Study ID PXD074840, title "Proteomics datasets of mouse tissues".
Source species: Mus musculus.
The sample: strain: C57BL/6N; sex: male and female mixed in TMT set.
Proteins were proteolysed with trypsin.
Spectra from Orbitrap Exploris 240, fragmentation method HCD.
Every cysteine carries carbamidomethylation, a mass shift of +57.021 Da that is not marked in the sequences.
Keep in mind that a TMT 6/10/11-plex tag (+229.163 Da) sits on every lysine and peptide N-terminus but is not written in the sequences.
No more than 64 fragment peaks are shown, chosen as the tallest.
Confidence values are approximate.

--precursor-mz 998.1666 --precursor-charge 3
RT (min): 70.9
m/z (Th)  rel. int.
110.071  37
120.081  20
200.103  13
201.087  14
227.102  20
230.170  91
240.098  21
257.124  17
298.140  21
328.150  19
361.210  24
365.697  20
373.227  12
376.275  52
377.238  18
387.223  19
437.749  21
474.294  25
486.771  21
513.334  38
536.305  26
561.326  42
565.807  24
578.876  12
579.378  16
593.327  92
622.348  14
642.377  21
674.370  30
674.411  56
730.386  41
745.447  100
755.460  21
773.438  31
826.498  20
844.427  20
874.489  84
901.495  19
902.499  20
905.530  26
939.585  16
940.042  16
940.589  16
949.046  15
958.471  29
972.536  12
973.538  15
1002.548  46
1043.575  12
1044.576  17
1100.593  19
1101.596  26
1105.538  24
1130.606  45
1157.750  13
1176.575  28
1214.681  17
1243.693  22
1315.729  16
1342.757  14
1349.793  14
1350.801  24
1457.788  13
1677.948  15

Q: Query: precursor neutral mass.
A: 2991.478 Da = 3 × (m/z − 1.00728).

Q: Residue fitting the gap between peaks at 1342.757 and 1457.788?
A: Spacing 115.031 -> aspartate (D), residue mass 115.027.

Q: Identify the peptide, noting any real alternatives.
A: MLSLAEQQLVDCAQAFNNHGCK
Match probability: 99%

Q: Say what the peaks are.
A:
ion	m/z
y1	376.275
y2	536.305
y3	593.327
y4	730.386
y4(2+)	365.697
y5	844.427
y6	958.471
y7	1105.538
y8	1176.575
b1	361.210
b2	474.294
b3	561.326
b4	674.411
b5	745.447
b6	874.489
b7	1002.548
b8	1130.606
b9	1243.693
b10	1342.757
b11	1457.788
AQ internal	200.103
AE internal	201.087
QQ internal	257.124
imm H	110.071
imm F	120.081
cleaved tag	230.170

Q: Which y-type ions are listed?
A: y1, y2, y3, y4, y5, y6, y7 and y8.

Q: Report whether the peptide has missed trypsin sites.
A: None present.